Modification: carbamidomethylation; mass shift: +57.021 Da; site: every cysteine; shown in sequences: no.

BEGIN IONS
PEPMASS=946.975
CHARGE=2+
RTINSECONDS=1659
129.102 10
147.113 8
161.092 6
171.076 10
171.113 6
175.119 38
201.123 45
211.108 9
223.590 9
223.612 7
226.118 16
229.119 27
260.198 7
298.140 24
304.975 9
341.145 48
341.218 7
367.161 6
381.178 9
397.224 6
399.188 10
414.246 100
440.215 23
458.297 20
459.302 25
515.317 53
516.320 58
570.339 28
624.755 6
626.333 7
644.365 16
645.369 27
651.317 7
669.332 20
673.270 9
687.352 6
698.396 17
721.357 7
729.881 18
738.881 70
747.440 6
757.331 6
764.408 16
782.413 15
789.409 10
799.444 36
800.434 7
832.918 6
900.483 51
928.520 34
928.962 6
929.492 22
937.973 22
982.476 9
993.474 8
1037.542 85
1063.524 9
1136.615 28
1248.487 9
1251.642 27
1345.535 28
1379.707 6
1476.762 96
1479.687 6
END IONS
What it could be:
  EVSTPQDVHTTQGVPAAR [confident, 99%]
PTMs: none; Chemical formula: C79H129N25O29; Calculated mass: 1891.9388 Da; Bonds covered: 13 of 17; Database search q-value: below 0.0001; Protein's organism: Mus musculus; Measured neutral mass: 1891.935 Da; Stretches of unproven order: E1-V2, G13-V14, P15-A17
Peaks accounted for: 175.119: y1; 201.123: a2; 211.108: b2-H2O; 226.118: int. PQ; 229.119: b2; 298.140: b3-H2O; 341.145: int. PQD; 397.224: y4-NH3; 399.188: b4-H2O; 414.246: y4; 440.215: int. PQDV; 570.339: y6; 626.333: y12²⁺; 698.396: y7; 729.881: y14-H2O²⁺; 738.881: y14²⁺; 757.331: b7; 782.413: y8-NH3; 789.409: y15²⁺; 799.444: y8; 832.918: y16²⁺; 900.483: y9; 937.973: parent-H2O²⁺; 993.474: b9; 1037.542: y10; 1136.615: y11; 1251.642: y12; 1379.707: y13; 1476.762: y14; 1479.687: b14

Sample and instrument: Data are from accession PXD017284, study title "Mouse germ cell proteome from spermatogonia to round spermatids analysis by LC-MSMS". The biological source of the sample is Mus musculus. The sample: material: male germ cells; time: round spermatids; fraction: fraction 1. The proteins were cleaved with trypsin. MS/MS on Q Exactive HF, fragmentation by HCD.